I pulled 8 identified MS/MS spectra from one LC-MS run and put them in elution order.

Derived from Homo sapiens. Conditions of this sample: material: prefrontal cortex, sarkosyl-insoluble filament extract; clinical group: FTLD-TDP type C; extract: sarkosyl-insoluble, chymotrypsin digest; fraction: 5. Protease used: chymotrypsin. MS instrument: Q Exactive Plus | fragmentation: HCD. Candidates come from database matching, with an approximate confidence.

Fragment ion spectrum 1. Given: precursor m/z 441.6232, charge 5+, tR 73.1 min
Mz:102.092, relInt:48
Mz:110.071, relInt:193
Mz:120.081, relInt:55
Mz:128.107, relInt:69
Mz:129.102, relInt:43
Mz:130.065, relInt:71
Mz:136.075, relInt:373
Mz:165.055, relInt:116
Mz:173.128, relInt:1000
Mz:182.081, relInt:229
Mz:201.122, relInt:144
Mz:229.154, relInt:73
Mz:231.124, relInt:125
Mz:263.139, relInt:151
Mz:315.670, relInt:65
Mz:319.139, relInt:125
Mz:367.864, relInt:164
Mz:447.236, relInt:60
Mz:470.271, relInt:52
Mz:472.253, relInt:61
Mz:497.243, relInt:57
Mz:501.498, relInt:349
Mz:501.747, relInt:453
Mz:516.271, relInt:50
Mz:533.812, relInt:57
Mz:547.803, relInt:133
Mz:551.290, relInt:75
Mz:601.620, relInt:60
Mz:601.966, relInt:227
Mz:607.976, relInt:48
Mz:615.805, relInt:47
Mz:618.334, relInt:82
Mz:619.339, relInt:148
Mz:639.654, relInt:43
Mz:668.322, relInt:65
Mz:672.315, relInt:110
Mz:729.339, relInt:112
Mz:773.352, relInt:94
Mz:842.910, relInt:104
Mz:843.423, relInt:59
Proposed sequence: SLSIRDWDEIRGDNVKHY picked at isotope +1 (0.90)
Measured neutral mass: 2203.080 Da (M+1 peak)
Ions assigned:
Mz:102.092, relInt:48, assignment:?
Mz:110.071, relInt:193, assignment:immonium H
Mz:120.081, relInt:55, assignment:?
Mz:128.107, relInt:69, assignment:?
Mz:129.102, relInt:43, assignment:?
Mz:130.065, relInt:71, assignment:?
Mz:136.075, relInt:373, assignment:immonium Y
Mz:165.055, relInt:116, assignment:?
Mz:173.128, relInt:1000, assignment:a2
Mz:182.081, relInt:229, assignment:y1
Mz:201.122, relInt:144, assignment:b2
Mz:229.154, relInt:73, assignment:?
Mz:231.124, relInt:125, assignment:?
Mz:263.139, relInt:151, assignment:?
Mz:315.670, relInt:65, assignment:?
Mz:319.139, relInt:125, assignment:y2
Mz:367.864, relInt:164, assignment:y9 3+
Mz:447.236, relInt:60, assignment:y3
Mz:470.271, relInt:52, assignment:?
Mz:472.253, relInt:61, assignment:?
Mz:497.243, relInt:57, assignment:?
Mz:501.498, relInt:349, assignment:?
Mz:501.747, relInt:453, assignment:?
Mz:516.271, relInt:50, assignment:?
Mz:533.812, relInt:57, assignment:?
Mz:547.803, relInt:133, assignment:?
Mz:551.290, relInt:75, assignment:y9 2+
Mz:601.620, relInt:60, assignment:y14 3+
Mz:601.966, relInt:227, assignment:?
Mz:607.976, relInt:48, assignment:?
Mz:615.805, relInt:47, assignment:y10 2+
Mz:618.334, relInt:82, assignment:?
Mz:619.339, relInt:148, assignment:?
Mz:639.654, relInt:43, assignment:?
Mz:668.322, relInt:65, assignment:y16 3+
Mz:672.315, relInt:110, assignment:?
Mz:729.339, relInt:112, assignment:?
Mz:773.352, relInt:94, assignment:?
Mz:842.910, relInt:104, assignment:?
Mz:843.423, relInt:59, assignment:?

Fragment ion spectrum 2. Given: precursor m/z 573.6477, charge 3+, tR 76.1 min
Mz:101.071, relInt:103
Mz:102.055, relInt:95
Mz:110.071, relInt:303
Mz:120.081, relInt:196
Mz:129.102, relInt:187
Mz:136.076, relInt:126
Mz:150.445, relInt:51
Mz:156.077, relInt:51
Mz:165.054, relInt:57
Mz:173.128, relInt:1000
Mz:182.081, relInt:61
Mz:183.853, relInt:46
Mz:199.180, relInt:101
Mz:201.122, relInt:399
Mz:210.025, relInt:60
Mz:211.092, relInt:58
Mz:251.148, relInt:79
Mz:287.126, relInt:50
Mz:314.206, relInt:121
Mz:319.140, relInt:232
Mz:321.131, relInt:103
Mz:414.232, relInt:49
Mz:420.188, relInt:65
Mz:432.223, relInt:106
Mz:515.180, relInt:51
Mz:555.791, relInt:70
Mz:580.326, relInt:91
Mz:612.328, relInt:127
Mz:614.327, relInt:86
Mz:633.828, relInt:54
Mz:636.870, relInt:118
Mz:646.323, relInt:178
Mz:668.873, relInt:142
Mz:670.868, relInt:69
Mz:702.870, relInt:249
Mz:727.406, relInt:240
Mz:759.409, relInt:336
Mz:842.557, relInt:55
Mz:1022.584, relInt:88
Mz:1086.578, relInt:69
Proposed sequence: TVILIERAM(ox)KDIHY picked at isotope +1 (0.90)
Measured neutral mass: 1717.921 Da (M+1 peak)
Ions assigned:
Mz:101.071, relInt:103, assignment:?
Mz:102.055, relInt:95, assignment:immonium E
Mz:110.071, relInt:303, assignment:immonium H
Mz:120.081, relInt:196, assignment:?
Mz:129.102, relInt:187, assignment:?
Mz:136.076, relInt:126, assignment:immonium Y
Mz:150.445, relInt:51, assignment:?
Mz:156.077, relInt:51, assignment:?
Mz:165.054, relInt:57, assignment:?
Mz:173.128, relInt:1000, assignment:a2
Mz:182.081, relInt:61, assignment:y1
Mz:183.853, relInt:46, assignment:?
Mz:199.180, relInt:101, assignment:?
Mz:201.122, relInt:399, assignment:b2
Mz:210.025, relInt:60, assignment:?
Mz:211.092, relInt:58, assignment:?
Mz:251.148, relInt:79, assignment:IH internal
Mz:287.126, relInt:50, assignment:?
Mz:314.206, relInt:121, assignment:b3
Mz:319.140, relInt:232, assignment:y2
Mz:321.131, relInt:103, assignment:?
Mz:414.232, relInt:49, assignment:?
Mz:420.188, relInt:65, assignment:?
Mz:432.223, relInt:106, assignment:y3
Mz:515.180, relInt:51, assignment:?
Mz:555.791, relInt:70, assignment:?
Mz:580.326, relInt:91, assignment:?
Mz:612.328, relInt:127, assignment:?
Mz:614.327, relInt:86, assignment:y10-CH4SO 2+
Mz:633.828, relInt:54, assignment:?
Mz:636.870, relInt:118, assignment:?
Mz:646.323, relInt:178, assignment:y10 2+
Mz:668.873, relInt:142, assignment:?
Mz:670.868, relInt:69, assignment:y11-CH4SO 2+
Mz:702.870, relInt:249, assignment:y11 2+
Mz:727.406, relInt:240, assignment:y12-CH4SO 2+
Mz:759.409, relInt:336, assignment:y12 2+
Mz:842.557, relInt:55, assignment:?
Mz:1022.584, relInt:88, assignment:?
Mz:1086.578, relInt:69, assignment:?

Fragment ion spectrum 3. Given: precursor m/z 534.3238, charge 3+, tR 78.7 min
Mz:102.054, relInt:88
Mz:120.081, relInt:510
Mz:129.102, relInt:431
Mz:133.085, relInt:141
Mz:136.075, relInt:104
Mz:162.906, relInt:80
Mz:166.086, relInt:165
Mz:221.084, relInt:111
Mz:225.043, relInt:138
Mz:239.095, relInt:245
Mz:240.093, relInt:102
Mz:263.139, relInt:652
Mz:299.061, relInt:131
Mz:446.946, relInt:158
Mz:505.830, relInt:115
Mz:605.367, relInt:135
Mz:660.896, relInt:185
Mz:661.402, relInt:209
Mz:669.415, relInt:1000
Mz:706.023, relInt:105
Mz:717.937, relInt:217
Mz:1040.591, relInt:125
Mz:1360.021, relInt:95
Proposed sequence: KKEKINIRVLDPF picked at isotope +1 (0.90)
Measured neutral mass: 1599.950 Da (M+1 peak)
Ions assigned:
Mz:102.054, relInt:88, assignment:immonium E
Mz:120.081, relInt:510, assignment:immonium F
Mz:129.102, relInt:431, assignment:b2 2+
Mz:133.085, relInt:141, assignment:?
Mz:136.075, relInt:104, assignment:?
Mz:162.906, relInt:80, assignment:?
Mz:166.086, relInt:165, assignment:y1
Mz:221.084, relInt:111, assignment:?
Mz:225.043, relInt:138, assignment:?
Mz:239.095, relInt:245, assignment:?
Mz:240.093, relInt:102, assignment:?
Mz:263.139, relInt:652, assignment:y2
Mz:299.061, relInt:131, assignment:?
Mz:446.946, relInt:158, assignment:?
Mz:505.830, relInt:115, assignment:b8 2+
Mz:605.367, relInt:135, assignment:?
Mz:660.896, relInt:185, assignment:b11-NH3 2+
Mz:661.402, relInt:209, assignment:b11-NH3 2+ iso1
Mz:669.415, relInt:1000, assignment:b11 2+
Mz:706.023, relInt:105, assignment:?
Mz:717.937, relInt:217, assignment:b12 2+
Mz:1040.591, relInt:125, assignment:?
Mz:1360.021, relInt:95, assignment:?

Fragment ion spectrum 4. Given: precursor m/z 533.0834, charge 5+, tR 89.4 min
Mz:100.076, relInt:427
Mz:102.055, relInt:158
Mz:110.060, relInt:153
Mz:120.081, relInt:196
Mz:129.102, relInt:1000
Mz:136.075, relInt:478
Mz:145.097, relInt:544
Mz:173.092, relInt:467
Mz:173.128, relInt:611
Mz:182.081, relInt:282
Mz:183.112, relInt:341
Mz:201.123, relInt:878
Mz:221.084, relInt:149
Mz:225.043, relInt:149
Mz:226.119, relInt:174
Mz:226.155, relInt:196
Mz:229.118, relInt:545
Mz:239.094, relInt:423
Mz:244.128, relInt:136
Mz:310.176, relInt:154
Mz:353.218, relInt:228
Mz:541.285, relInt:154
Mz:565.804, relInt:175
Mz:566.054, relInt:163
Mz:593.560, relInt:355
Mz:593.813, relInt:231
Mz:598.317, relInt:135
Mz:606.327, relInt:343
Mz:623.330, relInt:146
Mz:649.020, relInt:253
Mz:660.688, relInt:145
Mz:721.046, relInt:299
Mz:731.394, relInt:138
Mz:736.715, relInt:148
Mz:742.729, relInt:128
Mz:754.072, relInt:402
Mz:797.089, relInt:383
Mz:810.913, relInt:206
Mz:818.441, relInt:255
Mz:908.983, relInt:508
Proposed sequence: ATVEVTDKPVDEALREAMPKVAKY picked at isotope +1 (0.90)
Measured neutral mass: 2660.381 Da (M+1 peak)
Ions assigned:
Mz:100.076, relInt:427, assignment:?
Mz:102.055, relInt:158, assignment:immonium E
Mz:110.060, relInt:153, assignment:?
Mz:120.081, relInt:196, assignment:?
Mz:129.102, relInt:1000, assignment:?
Mz:136.075, relInt:478, assignment:immonium Y
Mz:145.097, relInt:544, assignment:a2
Mz:173.092, relInt:467, assignment:b2
Mz:173.128, relInt:611, assignment:?
Mz:182.081, relInt:282, assignment:y1
Mz:183.112, relInt:341, assignment:?
Mz:201.123, relInt:878, assignment:?
Mz:221.084, relInt:149, assignment:?
Mz:225.043, relInt:149, assignment:?
Mz:226.119, relInt:174, assignment:?
Mz:226.155, relInt:196, assignment:?
Mz:229.118, relInt:545, assignment:?
Mz:239.094, relInt:423, assignment:?
Mz:244.128, relInt:136, assignment:?
Mz:310.176, relInt:154, assignment:y2
Mz:353.218, relInt:228, assignment:y6 2+
Mz:541.285, relInt:154, assignment:?
Mz:565.804, relInt:175, assignment:?
Mz:566.054, relInt:163, assignment:?
Mz:593.560, relInt:355, assignment:?
Mz:593.813, relInt:231, assignment:?
Mz:598.317, relInt:135, assignment:?
Mz:606.327, relInt:343, assignment:y16 3+
Mz:623.330, relInt:146, assignment:?
Mz:649.020, relInt:253, assignment:y17 3+
Mz:660.688, relInt:145, assignment:?
Mz:721.046, relInt:299, assignment:y19 3+
Mz:731.394, relInt:138, assignment:?
Mz:736.715, relInt:148, assignment:?
Mz:742.729, relInt:128, assignment:?
Mz:754.072, relInt:402, assignment:y20 3+
Mz:797.089, relInt:383, assignment:y21 3+
Mz:810.913, relInt:206, assignment:y14 2+
Mz:818.441, relInt:255, assignment:?
Mz:908.983, relInt:508, assignment:y16 2+

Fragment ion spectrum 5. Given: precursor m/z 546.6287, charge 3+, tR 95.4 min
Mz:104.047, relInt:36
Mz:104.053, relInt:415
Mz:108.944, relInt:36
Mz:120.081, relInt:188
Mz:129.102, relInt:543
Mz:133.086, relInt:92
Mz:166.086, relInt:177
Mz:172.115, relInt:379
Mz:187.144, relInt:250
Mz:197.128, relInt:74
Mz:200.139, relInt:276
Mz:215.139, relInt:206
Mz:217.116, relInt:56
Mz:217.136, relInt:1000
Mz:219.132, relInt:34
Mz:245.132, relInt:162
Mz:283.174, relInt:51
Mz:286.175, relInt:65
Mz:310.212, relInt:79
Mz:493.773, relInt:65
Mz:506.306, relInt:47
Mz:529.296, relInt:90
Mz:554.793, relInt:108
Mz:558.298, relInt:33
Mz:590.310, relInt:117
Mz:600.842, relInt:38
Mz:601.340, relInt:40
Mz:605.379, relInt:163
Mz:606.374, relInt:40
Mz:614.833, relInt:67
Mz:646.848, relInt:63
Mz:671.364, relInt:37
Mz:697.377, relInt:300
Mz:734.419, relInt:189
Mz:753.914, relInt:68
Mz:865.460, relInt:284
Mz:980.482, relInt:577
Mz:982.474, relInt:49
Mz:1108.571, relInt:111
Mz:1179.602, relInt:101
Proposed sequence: MLTLAKN(deam)MEVRAIF (0.99)
Measured neutral mass: 1636.864 Da
Ions assigned:
Mz:104.047, relInt:36, assignment:?
Mz:104.053, relInt:415, assignment:immonium M
Mz:108.944, relInt:36, assignment:?
Mz:120.081, relInt:188, assignment:immonium F
Mz:129.102, relInt:543, assignment:?
Mz:133.086, relInt:92, assignment:?
Mz:166.086, relInt:177, assignment:y1
Mz:172.115, relInt:379, assignment:?
Mz:187.144, relInt:250, assignment:LT-CO internal
Mz:197.128, relInt:74, assignment:LT-H2O internal
Mz:200.139, relInt:276, assignment:AK internal
Mz:215.139, relInt:206, assignment:LT internal
Mz:217.116, relInt:56, assignment:?
Mz:217.136, relInt:1000, assignment:a2
Mz:219.132, relInt:34, assignment:?
Mz:245.132, relInt:162, assignment:b2
Mz:283.174, relInt:51, assignment:?
Mz:286.175, relInt:65, assignment:TLA internal
Mz:310.212, relInt:79, assignment:?
Mz:493.773, relInt:65, assignment:?
Mz:506.306, relInt:47, assignment:y4
Mz:529.296, relInt:90, assignment:?
Mz:554.793, relInt:108, assignment:y9 2+
Mz:558.298, relInt:33, assignment:?
Mz:590.310, relInt:117, assignment:y10 2+
Mz:600.842, relInt:38, assignment:?
Mz:601.340, relInt:40, assignment:?
Mz:605.379, relInt:163, assignment:y5
Mz:606.374, relInt:40, assignment:?
Mz:614.833, relInt:67, assignment:?
Mz:646.848, relInt:63, assignment:y11 2+
Mz:671.364, relInt:37, assignment:b12-H2O 2+
Mz:697.377, relInt:300, assignment:y12 2+
Mz:734.419, relInt:189, assignment:y6
Mz:753.914, relInt:68, assignment:y13 2+
Mz:865.460, relInt:284, assignment:y7
Mz:980.482, relInt:577, assignment:y8
Mz:982.474, relInt:49, assignment:?
Mz:1108.571, relInt:111, assignment:y9
Mz:1179.602, relInt:101, assignment:y10

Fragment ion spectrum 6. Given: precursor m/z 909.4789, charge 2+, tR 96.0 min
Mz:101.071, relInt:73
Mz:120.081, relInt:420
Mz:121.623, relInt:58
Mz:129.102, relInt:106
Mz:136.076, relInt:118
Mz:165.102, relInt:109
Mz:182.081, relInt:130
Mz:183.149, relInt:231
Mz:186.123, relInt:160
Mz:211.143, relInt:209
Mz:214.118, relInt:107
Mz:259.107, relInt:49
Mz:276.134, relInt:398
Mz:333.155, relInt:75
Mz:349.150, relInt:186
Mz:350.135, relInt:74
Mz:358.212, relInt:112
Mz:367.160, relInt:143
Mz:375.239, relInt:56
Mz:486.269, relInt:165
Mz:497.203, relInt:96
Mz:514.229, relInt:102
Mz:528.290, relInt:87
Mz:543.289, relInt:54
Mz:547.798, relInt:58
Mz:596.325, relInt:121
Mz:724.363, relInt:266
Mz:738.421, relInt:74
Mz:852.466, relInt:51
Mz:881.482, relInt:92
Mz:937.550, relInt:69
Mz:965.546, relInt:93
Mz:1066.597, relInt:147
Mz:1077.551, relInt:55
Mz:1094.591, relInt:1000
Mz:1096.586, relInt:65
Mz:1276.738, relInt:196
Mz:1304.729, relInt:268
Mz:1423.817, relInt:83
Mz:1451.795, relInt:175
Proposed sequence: NVGTRPINLEPIFQGY (0.99)
Measured neutral mass: 1816.943 Da; Termini: one end was not made by the enzyme
Ions assigned:
Mz:101.071, relInt:73, assignment:immonium Q
Mz:120.081, relInt:420, assignment:immonium F
Mz:121.623, relInt:58, assignment:?
Mz:129.102, relInt:106, assignment:?
Mz:136.076, relInt:118, assignment:immonium Y
Mz:165.102, relInt:109, assignment:?
Mz:182.081, relInt:130, assignment:y1
Mz:183.149, relInt:231, assignment:PI-CO internal
Mz:186.123, relInt:160, assignment:a2
Mz:211.143, relInt:209, assignment:PI internal
Mz:214.118, relInt:107, assignment:b2
Mz:259.107, relInt:49, assignment:?
Mz:276.134, relInt:398, assignment:FQ internal
Mz:333.155, relInt:75, assignment:FQG internal
Mz:349.150, relInt:186, assignment:y3-H2O
Mz:350.135, relInt:74, assignment:y3-NH3
Mz:358.212, relInt:112, assignment:PIF internal
Mz:367.160, relInt:143, assignment:y3
Mz:375.239, relInt:56, assignment:?
Mz:486.269, relInt:165, assignment:PIFQ internal
Mz:497.203, relInt:96, assignment:y4-NH3
Mz:514.229, relInt:102, assignment:y4
Mz:528.290, relInt:87, assignment:b5
Mz:543.289, relInt:54, assignment:PIFQG internal
Mz:547.798, relInt:58, assignment:b10 2+
Mz:596.325, relInt:121, assignment:b11 2+
Mz:724.363, relInt:266, assignment:y6
Mz:738.421, relInt:74, assignment:b7
Mz:852.466, relInt:51, assignment:b8
Mz:881.482, relInt:92, assignment:?
Mz:937.550, relInt:69, assignment:a9
Mz:965.546, relInt:93, assignment:b9
Mz:1066.597, relInt:147, assignment:a10
Mz:1077.551, relInt:55, assignment:?
Mz:1094.591, relInt:1000, assignment:b10
Mz:1096.586, relInt:65, assignment:?
Mz:1276.738, relInt:196, assignment:a12
Mz:1304.729, relInt:268, assignment:b12
Mz:1423.817, relInt:83, assignment:?
Mz:1451.795, relInt:175, assignment:b13

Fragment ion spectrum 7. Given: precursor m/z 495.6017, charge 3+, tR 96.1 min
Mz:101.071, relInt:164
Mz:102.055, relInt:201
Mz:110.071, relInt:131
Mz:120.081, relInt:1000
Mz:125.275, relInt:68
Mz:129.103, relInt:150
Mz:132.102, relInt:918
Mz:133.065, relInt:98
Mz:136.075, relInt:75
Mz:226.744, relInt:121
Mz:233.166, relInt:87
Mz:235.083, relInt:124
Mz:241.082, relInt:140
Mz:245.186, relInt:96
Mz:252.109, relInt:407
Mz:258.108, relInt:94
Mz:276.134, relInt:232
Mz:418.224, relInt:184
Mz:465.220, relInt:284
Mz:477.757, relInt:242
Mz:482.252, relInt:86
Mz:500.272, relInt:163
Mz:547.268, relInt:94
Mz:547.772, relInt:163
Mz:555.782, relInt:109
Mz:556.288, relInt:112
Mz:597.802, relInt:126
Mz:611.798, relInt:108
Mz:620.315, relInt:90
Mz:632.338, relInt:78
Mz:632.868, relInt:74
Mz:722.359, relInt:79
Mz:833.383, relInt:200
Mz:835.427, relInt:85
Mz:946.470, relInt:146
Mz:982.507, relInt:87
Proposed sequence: NHNVKELFQELL picked at isotope +1 (0.99)
Measured neutral mass: 1483.783 Da (M+1 peak)
Ions assigned:
Mz:101.071, relInt:164, assignment:immonium Q
Mz:102.055, relInt:201, assignment:immonium E
Mz:110.071, relInt:131, assignment:immonium H
Mz:120.081, relInt:1000, assignment:immonium F
Mz:125.275, relInt:68, assignment:?
Mz:129.103, relInt:150, assignment:?
Mz:132.102, relInt:918, assignment:y1
Mz:133.065, relInt:98, assignment:?
Mz:136.075, relInt:75, assignment:?
Mz:226.744, relInt:121, assignment:?
Mz:233.166, relInt:87, assignment:?
Mz:235.083, relInt:124, assignment:b2-NH3
Mz:241.082, relInt:140, assignment:?
Mz:245.186, relInt:96, assignment:y2
Mz:252.109, relInt:407, assignment:b2
Mz:258.108, relInt:94, assignment:QE internal
Mz:276.134, relInt:232, assignment:FQ internal
Mz:418.224, relInt:184, assignment:b7 2+
Mz:465.220, relInt:284, assignment:b4
Mz:477.757, relInt:242, assignment:?
Mz:482.252, relInt:86, assignment:?
Mz:500.272, relInt:163, assignment:?
Mz:547.268, relInt:94, assignment:b9-NH3 2+
Mz:547.772, relInt:163, assignment:b9-NH3 2+ iso1
Mz:555.782, relInt:109, assignment:b9 2+
Mz:556.288, relInt:112, assignment:b9 2+ iso1
Mz:597.802, relInt:126, assignment:?
Mz:611.798, relInt:108, assignment:b10-NH3 2+
Mz:620.315, relInt:90, assignment:b10 2+
Mz:632.338, relInt:78, assignment:?
Mz:632.868, relInt:74, assignment:?
Mz:722.359, relInt:79, assignment:b6
Mz:833.383, relInt:200, assignment:?
Mz:835.427, relInt:85, assignment:?
Mz:946.470, relInt:146, assignment:?
Mz:982.507, relInt:87, assignment:b8

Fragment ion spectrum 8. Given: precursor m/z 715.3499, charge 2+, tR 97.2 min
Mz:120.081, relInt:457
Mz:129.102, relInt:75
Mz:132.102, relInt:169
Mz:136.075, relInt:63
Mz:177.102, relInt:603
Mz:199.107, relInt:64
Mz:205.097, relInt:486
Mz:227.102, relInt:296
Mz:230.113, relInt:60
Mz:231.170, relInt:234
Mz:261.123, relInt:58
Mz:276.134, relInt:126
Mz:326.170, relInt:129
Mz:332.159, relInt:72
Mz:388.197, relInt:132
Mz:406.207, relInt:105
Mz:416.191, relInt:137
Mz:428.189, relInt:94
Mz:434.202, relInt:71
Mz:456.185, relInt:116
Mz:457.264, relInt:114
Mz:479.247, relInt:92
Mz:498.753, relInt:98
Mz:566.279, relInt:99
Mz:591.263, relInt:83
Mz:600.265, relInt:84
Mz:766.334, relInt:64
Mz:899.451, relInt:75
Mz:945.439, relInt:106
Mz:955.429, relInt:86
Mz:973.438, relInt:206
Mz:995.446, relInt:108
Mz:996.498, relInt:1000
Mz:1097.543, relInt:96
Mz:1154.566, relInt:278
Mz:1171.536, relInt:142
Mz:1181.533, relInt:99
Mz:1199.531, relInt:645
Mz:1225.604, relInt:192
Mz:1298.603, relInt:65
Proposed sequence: GFAGTPGYLSPEVL with a sodium ion in place of a proton (+21.982 Da) (unlocalised) (0.90)
Measured neutral mass: 1428.685 Da
Ions assigned:
Mz:120.081, relInt:457, assignment:immonium F
Mz:129.102, relInt:75, assignment:?
Mz:132.102, relInt:169, assignment:y1
Mz:136.075, relInt:63, assignment:immonium Y
Mz:177.102, relInt:603, assignment:a2
Mz:199.107, relInt:64, assignment:TP internal
Mz:205.097, relInt:486, assignment:b2
Mz:227.102, relInt:296, assignment:?
Mz:230.113, relInt:60, assignment:AGT internal
Mz:231.170, relInt:234, assignment:y2
Mz:261.123, relInt:58, assignment:?
Mz:276.134, relInt:126, assignment:b3
Mz:326.170, relInt:129, assignment:?
Mz:332.159, relInt:72, assignment:?
Mz:388.197, relInt:132, assignment:?
Mz:406.207, relInt:105, assignment:a5
Mz:416.191, relInt:137, assignment:b5-H2O
Mz:428.189, relInt:94, assignment:?
Mz:434.202, relInt:71, assignment:b5
Mz:456.185, relInt:116, assignment:?
Mz:457.264, relInt:114, assignment:?
Mz:479.247, relInt:92, assignment:y4
Mz:498.753, relInt:98, assignment:?
Mz:566.279, relInt:99, assignment:y5
Mz:591.263, relInt:83, assignment:?
Mz:600.265, relInt:84, assignment:?
Mz:766.334, relInt:64, assignment:?
Mz:899.451, relInt:75, assignment:y8
Mz:945.439, relInt:106, assignment:?
Mz:955.429, relInt:86, assignment:?
Mz:973.438, relInt:206, assignment:?
Mz:995.446, relInt:108, assignment:?
Mz:996.498, relInt:1000, assignment:y9
Mz:1097.543, relInt:96, assignment:y10
Mz:1154.566, relInt:278, assignment:y11
Mz:1171.536, relInt:142, assignment:a12
Mz:1181.533, relInt:99, assignment:?
Mz:1199.531, relInt:645, assignment:b12
Mz:1225.604, relInt:192, assignment:y12
Mz:1298.603, relInt:65, assignment:b13